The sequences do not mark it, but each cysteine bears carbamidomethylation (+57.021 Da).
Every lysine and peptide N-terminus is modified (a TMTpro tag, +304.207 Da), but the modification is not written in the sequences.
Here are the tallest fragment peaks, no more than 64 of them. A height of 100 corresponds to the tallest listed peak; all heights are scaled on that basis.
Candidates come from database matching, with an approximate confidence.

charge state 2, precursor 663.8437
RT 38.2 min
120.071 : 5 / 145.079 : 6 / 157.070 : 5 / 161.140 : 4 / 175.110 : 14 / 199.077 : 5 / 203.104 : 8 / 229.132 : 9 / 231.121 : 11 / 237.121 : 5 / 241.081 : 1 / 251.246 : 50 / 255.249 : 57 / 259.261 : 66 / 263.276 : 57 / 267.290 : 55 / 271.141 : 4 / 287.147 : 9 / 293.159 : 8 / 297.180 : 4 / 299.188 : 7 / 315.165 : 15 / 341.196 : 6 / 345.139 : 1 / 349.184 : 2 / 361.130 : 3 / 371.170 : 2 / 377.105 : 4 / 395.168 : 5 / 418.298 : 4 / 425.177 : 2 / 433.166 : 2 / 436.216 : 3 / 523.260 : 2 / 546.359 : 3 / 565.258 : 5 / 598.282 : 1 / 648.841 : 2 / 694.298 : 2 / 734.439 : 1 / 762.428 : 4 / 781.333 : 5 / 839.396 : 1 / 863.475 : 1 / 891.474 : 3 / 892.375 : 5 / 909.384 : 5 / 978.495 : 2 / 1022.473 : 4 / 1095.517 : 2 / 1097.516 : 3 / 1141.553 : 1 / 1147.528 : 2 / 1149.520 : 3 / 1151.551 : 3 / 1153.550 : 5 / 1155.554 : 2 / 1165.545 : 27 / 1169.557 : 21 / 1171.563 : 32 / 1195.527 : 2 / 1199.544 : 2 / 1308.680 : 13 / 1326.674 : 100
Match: LQSEESSSR (prob. 0.85)
Modifications: only the fixed ones | Mass error: -1.4 ppm | Cleavages seen: 6 of 8 | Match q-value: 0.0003 | Measured neutral mass: 1325.673 Da | Termini: one end was not made by the enzyme
Fragment matches:
120.071 : 5 unassigned / 145.079 : 6 unassigned / 157.070 : 5 unassigned / 161.140 : 4 unassigned / 175.110 : 14 unassigned / 199.077 : 5 unassigned / 203.104 : 8 unassigned / 229.132 : 9 unassigned / 231.121 : 11 unassigned / 237.121 : 5 unassigned / 241.081 : 1 unassigned / 251.246 : 50 unassigned / 255.249 : 57 unassigned / 259.261 : 66 unassigned / 263.276 : 57 unassigned / 267.290 : 55 unassigned / 271.141 : 4 unassigned / 287.147 : 9 unassigned / 293.159 : 8 unassigned / 297.180 : 4 unassigned / 299.188 : 7 unassigned / 315.165 : 15 unassigned / 341.196 : 6 unassigned / 345.139 : 1 unassigned / 349.184 : 2 y3 / 361.130 : 3 unassigned / 371.170 : 2 unassigned / 377.105 : 4 unassigned / 395.168 : 5 unassigned / 418.298 : 4 b1 / 425.177 : 2 unassigned / 433.166 : 2 unassigned / 436.216 : 3 y4 / 523.260 : 2 unassigned / 546.359 : 3 b2 / 565.258 : 5 y5 / 598.282 : 1 unassigned / 648.841 : 2 unassigned / 694.298 : 2 y6 / 734.439 : 1 a4 / 762.428 : 4 b4 / 781.333 : 5 y7 / 839.396 : 1 unassigned / 863.475 : 1 a5 / 891.474 : 3 b5 / 892.375 : 5 y8-NH3 / 909.384 : 5 y8 / 978.495 : 2 b6 / 1022.473 : 4 unassigned / 1095.517 : 2 unassigned / 1097.516 : 3 unassigned / 1141.553 : 1 unassigned / 1147.528 : 2 unassigned / 1149.520 : 3 unassigned / 1151.551 : 3 unassigned / 1153.550 : 5 unassigned / 1155.554 : 2 unassigned / 1165.545 : 27 unassigned / 1169.557 : 21 unassigned / 1171.563 : 32 unassigned / 1195.527 : 2 unassigned / 1199.544 : 2 unassigned / 1308.680 : 13 unassigned / 1326.674 : 100 precursor

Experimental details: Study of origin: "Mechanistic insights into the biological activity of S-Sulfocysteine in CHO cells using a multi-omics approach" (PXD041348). The origin of the sample is Cricetulus griseus. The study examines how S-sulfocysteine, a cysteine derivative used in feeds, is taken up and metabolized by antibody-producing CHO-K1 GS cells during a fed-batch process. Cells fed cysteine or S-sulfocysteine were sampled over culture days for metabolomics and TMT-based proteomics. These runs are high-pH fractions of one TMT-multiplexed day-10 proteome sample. Recorded for this sample: run type: fraction series; strain: CHO-K1 GS; material: cells; extract: tryptic peptides, high pH reversed-phase fraction; fraction: fraction 1. The digestion used trypsin. Spectra were acquired on timsTOF Pro.